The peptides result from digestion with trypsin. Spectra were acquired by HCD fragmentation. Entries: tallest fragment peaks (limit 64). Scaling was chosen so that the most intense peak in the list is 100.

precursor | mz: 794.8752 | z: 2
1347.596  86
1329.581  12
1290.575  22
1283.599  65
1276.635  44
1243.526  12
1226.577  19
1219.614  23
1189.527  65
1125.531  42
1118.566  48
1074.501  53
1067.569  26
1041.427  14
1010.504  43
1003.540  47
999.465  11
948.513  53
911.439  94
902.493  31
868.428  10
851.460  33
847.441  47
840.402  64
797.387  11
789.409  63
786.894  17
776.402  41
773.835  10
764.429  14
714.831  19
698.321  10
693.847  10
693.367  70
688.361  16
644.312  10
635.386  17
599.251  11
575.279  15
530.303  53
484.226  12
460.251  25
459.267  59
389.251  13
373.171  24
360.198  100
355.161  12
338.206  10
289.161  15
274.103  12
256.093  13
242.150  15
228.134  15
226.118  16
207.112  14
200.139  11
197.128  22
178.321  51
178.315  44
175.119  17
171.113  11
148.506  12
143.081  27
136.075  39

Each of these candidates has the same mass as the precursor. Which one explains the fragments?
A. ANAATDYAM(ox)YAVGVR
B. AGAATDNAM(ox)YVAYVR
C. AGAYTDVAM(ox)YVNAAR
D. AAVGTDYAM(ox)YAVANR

(D)
Matches among the b and y ions: 1 for A, 1 for B, 8 for C and 14 for D.

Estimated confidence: 0.99
Fragment matches:
| m/z | ion |
|---|---|
| 136.08 | imm(Y) |
| 143.08 | b2 |
| 171.11 | internal AV |
| 175.12 | y1 |
| 228.13 | internal AVG |
| 242.15 | b3 |
| 256.09 | internal GTD-H2O |
| 274.10 | internal GTD |
| 289.16 | y2 |
| 360.20 | y3 |
| 373.17 | internal VGTD |
| 459.27 | y4 |
| 530.30 | y5 |
| 693.37 | y6 |
| 714.83 | y13-H2O++ |
| 776.40 | y7-CH4SO |
| 840.40 | y7 |
| 847.44 | y8-CH4SO |
| 911.44 | y8 |
| 1010.50 | y9-CH4SO |
| 1041.43 | b10-H2O |
| 1074.50 | y9 |
| 1125.53 | y10-CH4SO |
| 1189.53 | y10 |
| 1226.58 | y11-CH4SO |
| 1283.60 | y12-CH4SO |
| 1290.58 | y11 |
| 1329.58 | y12-H2O |
| 1347.60 | y12 |